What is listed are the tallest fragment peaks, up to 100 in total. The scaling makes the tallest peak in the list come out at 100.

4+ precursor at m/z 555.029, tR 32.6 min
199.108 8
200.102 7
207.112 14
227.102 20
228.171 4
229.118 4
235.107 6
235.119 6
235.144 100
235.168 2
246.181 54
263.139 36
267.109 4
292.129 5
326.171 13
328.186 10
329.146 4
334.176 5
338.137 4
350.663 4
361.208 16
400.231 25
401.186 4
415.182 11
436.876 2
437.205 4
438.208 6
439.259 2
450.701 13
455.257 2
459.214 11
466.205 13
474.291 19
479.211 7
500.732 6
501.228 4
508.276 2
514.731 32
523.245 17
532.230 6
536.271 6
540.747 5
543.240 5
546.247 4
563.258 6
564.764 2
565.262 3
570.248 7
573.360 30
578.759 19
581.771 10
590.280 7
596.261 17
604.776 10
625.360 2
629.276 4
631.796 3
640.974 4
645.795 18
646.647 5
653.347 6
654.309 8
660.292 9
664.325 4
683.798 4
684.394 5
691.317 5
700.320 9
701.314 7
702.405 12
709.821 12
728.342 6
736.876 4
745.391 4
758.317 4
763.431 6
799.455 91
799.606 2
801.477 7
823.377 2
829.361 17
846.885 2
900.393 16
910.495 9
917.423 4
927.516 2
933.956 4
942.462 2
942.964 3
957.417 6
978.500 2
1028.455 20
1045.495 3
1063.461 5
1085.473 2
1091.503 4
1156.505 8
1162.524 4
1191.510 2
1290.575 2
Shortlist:
1) VYAGAEHPHEAQQPEVLDVK, near certain
PTMs: none; Formula: C98H149N27O32; Share of listed intensity explained: 62%; Source protein: Large ribosomal subunit protein uL13 (rplM, A1B6A9); Neutral mass: 2216.087 Da
Peak annotations: [(246.181, "y2"), (361.208, "y3"), (474.291, "y4"), (573.360, "y5"), (702.405, "y6"), (799.455, "y7"), (400.231, "y7^2"), (927.516, "y8"), (745.391, "y13^2"), (942.462, "y17^2"), (263.139, "b2"), (334.176, "b3"), (728.342, "b7"), (1091.503, "b10"), (546.247, "b10^2"), (1162.524, "b11"), (581.771, "b11^2"), (1290.575, "b12"), (645.795, "b12^2"), (709.821, "b13^2"), (228.171, "y2-18"), (684.394, "y6-18"), (910.495, "y8-17"), (455.257, "y8-18^2"), (736.876, "y13-17^2"), (933.956, "y17-17^2"), (701.314, "b13-17^2"), (235.144, "a2"), (199.108, "internal PE-28"), (200.102, "internal AQ"), (207.112, "internal YA-28"), (227.102, "internal PE"), (229.118, "internal EV"), (235.107, "internal YA"), (235.119, "internal HP"), (267.109, "internal EH"), (292.129, "internal YAG"), (326.171, "internal PEV"), (328.186, "internal VLD"), (329.146, "internal EAQ"), (466.205, "internal HEAQ"), (563.258, "internal PHEAQ"), (653.347, "internal PEVLDV"), (691.317, "internal PHEAQQ"), (942.964, "y17^2 isotope")]

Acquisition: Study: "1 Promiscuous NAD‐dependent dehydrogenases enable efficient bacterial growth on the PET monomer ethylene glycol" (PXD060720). The sample originates from Paracoccus denitrificans SD1. Sample details: material: cells. Enzyme used for proteolysis: trypsin. Fragmentation was carried out by HCD, with Orbitrap Exploris 480 as the instrument.